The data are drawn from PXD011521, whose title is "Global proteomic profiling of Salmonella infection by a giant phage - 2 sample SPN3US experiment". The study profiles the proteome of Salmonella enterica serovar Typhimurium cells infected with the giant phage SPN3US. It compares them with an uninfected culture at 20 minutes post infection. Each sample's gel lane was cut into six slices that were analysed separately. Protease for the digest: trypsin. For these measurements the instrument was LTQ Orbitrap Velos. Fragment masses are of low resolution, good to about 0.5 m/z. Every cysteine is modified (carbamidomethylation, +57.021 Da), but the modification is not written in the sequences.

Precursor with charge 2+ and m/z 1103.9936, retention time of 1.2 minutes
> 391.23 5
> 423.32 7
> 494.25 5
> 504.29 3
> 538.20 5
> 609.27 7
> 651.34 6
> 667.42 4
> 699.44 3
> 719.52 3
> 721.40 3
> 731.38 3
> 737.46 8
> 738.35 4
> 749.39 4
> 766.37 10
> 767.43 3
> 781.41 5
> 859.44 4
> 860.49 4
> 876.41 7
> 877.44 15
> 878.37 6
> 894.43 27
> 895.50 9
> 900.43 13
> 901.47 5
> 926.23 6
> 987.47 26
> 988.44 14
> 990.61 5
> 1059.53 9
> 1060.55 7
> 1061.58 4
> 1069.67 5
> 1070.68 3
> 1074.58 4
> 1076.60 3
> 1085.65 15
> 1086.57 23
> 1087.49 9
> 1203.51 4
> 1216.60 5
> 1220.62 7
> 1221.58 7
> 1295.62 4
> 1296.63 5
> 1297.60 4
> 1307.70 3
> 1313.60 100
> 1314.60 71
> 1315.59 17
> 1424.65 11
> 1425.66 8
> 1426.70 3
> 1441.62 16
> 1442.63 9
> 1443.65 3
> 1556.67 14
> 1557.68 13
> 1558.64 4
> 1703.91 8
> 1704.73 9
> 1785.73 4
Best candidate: INEFFDQPTQSYQDAFEK
Estimated confidence: 0.99
Close rivals: none found
Chemical formula: C100H139N23O34; Mass error: -5.8 ppm; Intensity explained: 75%; Cleavages seen: 12 of 17; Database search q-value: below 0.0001; Residues the ladder does not order: I1-N2, E3-F4, T9-Q10, F16-K18
Peak identities: 423.32 is y3, 494.25 is y4, 609.27 is y5, 737.46 is y6, 900.43 is y7, 987.47 is y8, 1216.60 is y10, 1313.60 is y11, 1441.62 is y12, 721.40 is y12++, 1556.67 is y13, 1703.91 is y14, 990.61 is y16++, 504.29 is b4, 651.34 is b5, 766.37 is b6, 894.43 is b7, 1220.62 is b10, 1307.70 is b11, 1295.62 is y11-H2O, 1296.63 is y11-NH3, 1424.65 is y12-NH3, 749.39 is b6-NH3, 876.41 is b7-H2O, 877.44 is b7-NH3, 1074.58 is b9-H2O, 1203.51 is b10-NH3, 767.43 is b6 isotope, 878.37 is b7-NH3 isotope, 895.50 is b7 isotope, 901.47 is y7 isotope, 988.44 is y8 isotope, 1297.60 is y11-NH3 isotope, 1314.60 is y11 isotope, 1425.66 is y12-NH3 isotope, 1442.63 is y12 isotope, 1557.68 is y13 isotope, 1704.73 is y14 isotope